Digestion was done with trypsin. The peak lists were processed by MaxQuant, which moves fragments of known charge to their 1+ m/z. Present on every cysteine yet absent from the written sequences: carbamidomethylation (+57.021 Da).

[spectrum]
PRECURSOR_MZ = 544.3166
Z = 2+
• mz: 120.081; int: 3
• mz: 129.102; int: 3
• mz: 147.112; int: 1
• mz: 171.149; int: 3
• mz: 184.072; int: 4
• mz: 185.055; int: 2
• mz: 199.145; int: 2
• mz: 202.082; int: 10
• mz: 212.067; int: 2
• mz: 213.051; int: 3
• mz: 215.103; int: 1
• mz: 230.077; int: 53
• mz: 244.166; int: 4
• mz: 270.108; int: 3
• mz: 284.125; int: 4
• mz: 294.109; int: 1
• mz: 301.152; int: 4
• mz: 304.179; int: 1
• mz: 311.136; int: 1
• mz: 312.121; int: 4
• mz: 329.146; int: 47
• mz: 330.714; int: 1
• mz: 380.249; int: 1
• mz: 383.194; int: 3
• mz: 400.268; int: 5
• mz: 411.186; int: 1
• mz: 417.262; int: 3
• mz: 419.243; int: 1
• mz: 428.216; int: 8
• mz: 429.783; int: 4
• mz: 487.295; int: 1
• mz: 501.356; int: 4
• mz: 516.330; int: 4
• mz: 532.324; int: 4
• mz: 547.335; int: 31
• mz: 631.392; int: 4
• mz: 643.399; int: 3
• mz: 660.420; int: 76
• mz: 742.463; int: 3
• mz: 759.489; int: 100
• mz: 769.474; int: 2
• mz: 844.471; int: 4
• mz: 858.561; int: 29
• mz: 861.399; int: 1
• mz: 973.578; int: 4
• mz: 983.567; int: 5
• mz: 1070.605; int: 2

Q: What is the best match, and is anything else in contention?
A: NDVVLFRPK 0.99

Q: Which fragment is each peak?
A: F immonium 120.081 | y1-H2O 129.102 | y1 147.112 | int VV-CO 171.149 | int VV 199.145 | a2 202.082 | b2-H2O 212.067 | b2-NH3 213.051 | int DV 215.103 | b2 230.077 | y2 244.166 | a3 301.152 | int FR 304.179 | b3-H2O 311.136 | b3-NH3 312.121 | b3 329.146 | y5^2 330.714 | y6^2 380.249 | y3 400.268 | b4-NH3 411.186 | int LFR 417.262 | b4 428.216 | y7^2 429.783 | y8^2 487.295 | int VLFR 516.330 | y4 547.335 | y5-NH3 643.399 | y5 660.420 | y6-NH3 742.463 | y6 759.489 | b7 844.471 | y7 858.561 | y8 973.578

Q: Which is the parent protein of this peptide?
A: Protein disulfide-isomerase (LOC118272081, A0A9R0D8G2, Spodoptera frugiperda), residues 197 to 205 (shared; other genes: 2).

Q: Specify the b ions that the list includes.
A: b2, b3, b4 and b7.